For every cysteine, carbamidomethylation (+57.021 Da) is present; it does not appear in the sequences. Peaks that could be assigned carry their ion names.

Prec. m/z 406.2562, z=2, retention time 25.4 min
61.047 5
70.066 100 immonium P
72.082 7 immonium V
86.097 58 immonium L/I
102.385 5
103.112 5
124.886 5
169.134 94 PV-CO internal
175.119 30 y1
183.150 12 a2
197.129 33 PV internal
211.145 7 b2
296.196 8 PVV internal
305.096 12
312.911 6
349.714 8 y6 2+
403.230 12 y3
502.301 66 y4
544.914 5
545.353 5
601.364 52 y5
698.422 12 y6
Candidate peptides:
1) IPVVIDR | confident, 99%
Modified residues: none
Formula: C37H66N10O10
Calculated mass: 810.4963 Da
Mass error: +1.9 ppm
Explained intensity: 91%
Bonds covered: 5 of 6
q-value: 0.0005
Stretches of unproven order: I5-D6

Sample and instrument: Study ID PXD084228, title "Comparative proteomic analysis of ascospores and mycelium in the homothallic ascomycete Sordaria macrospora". Sample organism: Sordaria macrospora. Sample details: genotype: wild type; medium: SWG medium. The protease here was trypsin. Instrument: Q Exactive HF, HCD.